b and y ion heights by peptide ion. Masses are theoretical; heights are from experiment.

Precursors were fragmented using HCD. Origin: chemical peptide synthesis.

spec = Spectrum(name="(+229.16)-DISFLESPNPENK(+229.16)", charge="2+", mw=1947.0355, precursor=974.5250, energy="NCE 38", mzs=np.array([345.197, 376.276, 458.281, 490.319, 545.313, 619.361, 692.382, 716.414, 805.466, 830.457, 927.510, 934.508, 1014.542, 1021.540, 1143.584, 1232.636, 1256.668, 1403.737, 1490.769]), intensities=np.array([100, 29, 34, 34, 49, 3, 40, 54, 23, 5, 21, 26, 9, 13, 4, 5, 3, 1, 1]), label=["b1+", "y1+", "b2+", "y2+", "b3+", "y3+", "b4+", "y4+", "b5+", "y5+", "y6+", "b6+", "y7+", "b7+", "y8+", "b9+", "y9+", "y10+", "y11+"])

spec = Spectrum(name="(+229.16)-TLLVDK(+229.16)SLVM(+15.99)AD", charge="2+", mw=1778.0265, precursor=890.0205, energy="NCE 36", mzs=np.array([205.082, 331.218, 352.117, 444.302, 557.386, 564.873, 608.389, 656.454, 664.931, 714.466, 771.481, 787.983, 823.502, 1008.560, 1123.587, 1128.739, 1215.771, 1222.655, 1328.855, 1335.739]), intensities=np.array([2, 35, 5, 34, 39, 18, 46, 22, 87, 100, 48, 18, 6, 7, 4, 2, 2, 2, 4, 2]), label=["y2+", "b1+", "y3+", "b2+", "b3+", "b6++", "b7++", "b4+", "b8++", "b9++", "b5+", "b10++", "b11++", "y7+", "y8+", "b6+", "b7+", "y9+", "b8+", "y10+"])

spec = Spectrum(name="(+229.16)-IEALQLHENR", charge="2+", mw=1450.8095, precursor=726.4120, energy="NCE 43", mzs=np.array([175.119, 289.162, 343.254, 418.204, 472.297, 517.813, 543.334, 555.263, 582.335, 639.356, 656.418, 668.347, 784.477, 796.406, 897.561, 909.490, 980.527, 1034.620, 1109.570]), intensities=np.array([59, 78, 55, 14, 74, 5, 89, 22, 8, 3, 66, 15, 100, 10, 37, 10, 25, 4, 24]), label=["y1+", "y2+", "b1+", "y3+", "b2+", "b7++", "b3+", "y4+", "b8++", "b9++", "b4+", "y5+", "b5+", "y6+", "b6+", "y7+", "y8+", "b7+", "y9+"])

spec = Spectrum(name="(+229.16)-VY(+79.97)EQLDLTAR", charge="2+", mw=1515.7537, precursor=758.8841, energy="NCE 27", mzs=np.array([175.119, 246.156, 329.239, 347.204, 460.288, 572.268, 575.315, 688.399, 701.311, 816.457, 829.369, 942.453, 1057.480, 1170.565, 1188.530, 1342.649]), intensities=np.array([36, 6, 23, 11, 100, 4, 11, 7, 13, 8, 9, 10, 59, 7, 9, 6]), label=["y1+", "y2+", "b1+", "y3+", "y4+", "b2+", "y5+", "y6+", "b3+", "y7+", "b4+", "b5+", "b6+", "b7+", "y9+", "b9+"])

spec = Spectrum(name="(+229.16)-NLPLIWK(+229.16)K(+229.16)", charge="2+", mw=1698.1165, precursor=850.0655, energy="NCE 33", mzs=np.array([344.213, 376.276, 457.297, 516.852, 554.350, 621.921, 662.431, 667.434, 678.463, 733.534, 780.518, 919.613, 966.597, 1032.697, 1242.834, 1355.918]), intensities=np.array([69, 27, 100, 7, 7, 34, 13, 20, 19, 18, 23, 39, 8, 19, 73, 8]), label=["b1+", "y1+", "b2+", "y4++", "b3+", "y6++", "b7++", "b4+", "y7++", "y2+", "b5+", "y3+", "b6+", "y4+", "y6+", "y7+"])

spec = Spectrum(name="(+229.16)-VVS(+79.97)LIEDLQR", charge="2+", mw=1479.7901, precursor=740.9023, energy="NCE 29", mzs=np.array([175.119, 303.178, 329.239, 416.262, 428.307, 531.289, 595.305, 660.331, 708.389, 773.415, 821.474, 886.499, 950.516, 1053.498, 1065.543, 1152.566, 1178.627, 1306.686]), intensities=np.array([28, 7, 49, 100, 28, 23, 3, 18, 3, 12, 11, 21, 7, 4, 22, 2, 2, 3]), label=["y1+", "y2+", "b1+", "y3+", "b2+", "y4+", "b3+", "y5+", "b4+", "y6+", "b5+", "y7+", "b6+", "y8+", "b7+", "y9+", "b8+", "b9+"])

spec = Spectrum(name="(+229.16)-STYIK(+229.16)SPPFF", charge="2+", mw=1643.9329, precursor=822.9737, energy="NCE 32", mzs=np.array([313.155, 317.202, 410.207, 418.250, 507.260, 526.331, 569.847, 581.313, 594.292, 618.374, 666.900, 694.397, 740.434, 951.550, 1051.655, 1064.634, 1138.687, 1227.698, 1328.745]), intensities=np.array([3, 11, 12, 9, 100, 35, 89, 22, 6, 10, 4, 21, 65, 20, 32, 10, 52, 8, 8]), label=["y2+", "b1+", "y3+", "b2+", "y4+", "b5++", "b6++", "b3+", "y5+", "b7++", "b8++", "b4+", "b9++", "y6+", "b5+", "y7+", "b6+", "y8+", "y9+"])

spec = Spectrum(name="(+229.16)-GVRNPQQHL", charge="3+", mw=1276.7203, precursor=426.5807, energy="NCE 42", mzs=np.array([132.102, 269.161, 271.684, 287.192, 328.706, 377.232, 386.260, 441.261, 505.291, 542.361, 656.404, 881.515]), intensities=np.array([20, 39, 71, 26, 92, 29, 65, 100, 37, 16, 7, 23]), label=["y1+", "y2+", "b3++", "b1+", "b4++", "b5++", "b2+", "b6++", "b7++", "b3+", "b4+", "b6+"])

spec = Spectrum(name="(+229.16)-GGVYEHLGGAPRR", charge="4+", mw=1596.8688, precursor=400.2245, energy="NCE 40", mzs=np.array([175.119, 214.640, 250.159, 278.669, 287.192, 288.503, 307.180, 331.220, 344.213, 363.722, 428.273, 432.252, 436.727, 443.282, 496.773, 556.331, 606.345, 613.353, 726.437, 735.387]), intensities=np.array([61, 4, 2, 4, 20, 4, 33, 1, 100, 30, 4, 7, 5, 99, 3, 3, 34, 18, 6, 23]), label=["y1+", "y3++", "y4++", "y5++", "b1+", "y8+++", "y6++", "y2+", "b2+", "y7++", "y3+", "y8++", "b6++", "b3+", "y9++", "y5+", "b4+", "y6+", "y7+", "b5+"])